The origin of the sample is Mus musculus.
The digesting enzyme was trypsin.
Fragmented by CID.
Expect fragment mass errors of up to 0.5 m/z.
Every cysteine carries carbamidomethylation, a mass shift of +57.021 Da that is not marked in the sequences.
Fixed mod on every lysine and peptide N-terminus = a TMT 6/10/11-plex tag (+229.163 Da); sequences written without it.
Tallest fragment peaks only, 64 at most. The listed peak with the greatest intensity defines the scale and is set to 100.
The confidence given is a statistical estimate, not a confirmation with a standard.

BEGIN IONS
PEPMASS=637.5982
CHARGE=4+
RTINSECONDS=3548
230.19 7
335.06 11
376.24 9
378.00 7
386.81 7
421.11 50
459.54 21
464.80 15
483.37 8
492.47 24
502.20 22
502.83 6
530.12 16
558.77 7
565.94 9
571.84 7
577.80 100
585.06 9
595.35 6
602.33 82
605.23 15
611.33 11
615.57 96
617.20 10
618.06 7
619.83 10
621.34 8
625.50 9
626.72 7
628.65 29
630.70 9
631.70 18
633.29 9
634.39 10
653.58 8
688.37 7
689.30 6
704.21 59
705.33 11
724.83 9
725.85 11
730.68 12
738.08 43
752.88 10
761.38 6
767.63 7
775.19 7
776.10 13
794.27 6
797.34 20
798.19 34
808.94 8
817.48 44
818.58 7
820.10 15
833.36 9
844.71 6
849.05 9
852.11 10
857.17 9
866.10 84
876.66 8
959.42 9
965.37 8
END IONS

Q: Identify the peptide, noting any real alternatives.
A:
1) QCADLPEEDEELRKK (almost certain)

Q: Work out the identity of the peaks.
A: {"577.80": "y10(3+) or b8-H2O(2+)", "615.57": "y11(3+)", "866.10": "y10(2+)", "704.21": "b4", "817.48": "b5 or y9(2+)", "459.54": "y7(3+)", "705.33": "b4+i", "752.88": "y8(2+)", "633.29": "precursor-H2O(4+)", "376.24": "y1", "688.37": "y7(2+)"}